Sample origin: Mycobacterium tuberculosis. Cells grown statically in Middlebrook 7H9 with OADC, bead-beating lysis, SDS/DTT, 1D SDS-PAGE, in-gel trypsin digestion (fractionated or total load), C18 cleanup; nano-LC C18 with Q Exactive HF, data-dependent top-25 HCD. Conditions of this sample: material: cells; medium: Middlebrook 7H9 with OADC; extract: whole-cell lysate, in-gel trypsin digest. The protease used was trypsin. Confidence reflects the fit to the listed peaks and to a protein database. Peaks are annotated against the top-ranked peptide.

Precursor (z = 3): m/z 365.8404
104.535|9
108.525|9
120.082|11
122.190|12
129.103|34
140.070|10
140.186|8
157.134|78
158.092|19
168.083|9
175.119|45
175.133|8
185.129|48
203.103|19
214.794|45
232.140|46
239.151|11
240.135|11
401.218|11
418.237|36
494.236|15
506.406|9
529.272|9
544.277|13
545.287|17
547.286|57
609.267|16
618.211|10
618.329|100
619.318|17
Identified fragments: 232.140 [y2], 175.119 [y1], 158.092 [y1-NH3], 203.103 [a2], 609.267 [y5], 494.236 [y4], 120.082 [imm F]
Peptide call: TEQKDFDGR [0.99]
Mods: none | Precursor error: +0.1 ppm | Share of listed intensity explained: 23% | Cleavages seen: 4 of 8 | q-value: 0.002 | Precursor neutral mass: 1094.499 Da | Order not shown by the fragments: T1-K4, F6-D7